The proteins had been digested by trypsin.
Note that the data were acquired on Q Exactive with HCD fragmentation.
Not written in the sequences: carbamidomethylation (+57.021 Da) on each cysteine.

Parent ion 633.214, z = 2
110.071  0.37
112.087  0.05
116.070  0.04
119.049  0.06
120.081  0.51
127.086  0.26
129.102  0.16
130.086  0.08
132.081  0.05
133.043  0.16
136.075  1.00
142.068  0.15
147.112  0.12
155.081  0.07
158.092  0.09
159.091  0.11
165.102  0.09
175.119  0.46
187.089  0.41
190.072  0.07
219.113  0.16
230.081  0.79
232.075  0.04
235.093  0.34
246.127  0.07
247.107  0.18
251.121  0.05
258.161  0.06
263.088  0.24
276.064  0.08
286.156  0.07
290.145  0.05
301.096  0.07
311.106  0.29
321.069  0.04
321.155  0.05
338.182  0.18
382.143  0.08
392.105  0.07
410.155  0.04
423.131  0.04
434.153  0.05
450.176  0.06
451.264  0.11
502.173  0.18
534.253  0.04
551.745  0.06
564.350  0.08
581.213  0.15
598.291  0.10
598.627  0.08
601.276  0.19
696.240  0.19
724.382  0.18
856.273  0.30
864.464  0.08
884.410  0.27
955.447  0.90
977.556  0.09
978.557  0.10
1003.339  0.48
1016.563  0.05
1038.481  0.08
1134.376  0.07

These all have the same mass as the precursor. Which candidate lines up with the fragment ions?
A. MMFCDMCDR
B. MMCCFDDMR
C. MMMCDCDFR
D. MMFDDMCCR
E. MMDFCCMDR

Answer: A
How many b and y ions match? 11 for A, 5 for B, 5 for C, 7 for D and 7 for E.

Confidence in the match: confident
What each peak is: 112.09: R-NH3 immonium; 120.08: F immonium; 133.04: C(cam) immonium; 158.09: y1-NH3; 175.12: y1; 235.09: a2; 263.09: b2; 290.15: y2; 410.16: b3; 423.13: int. FCD; 450.18: y3; 502.17: y7++; 581.21: y4; 696.24: y5; 856.27: y6; 1003.34: y7; 1134.38: y8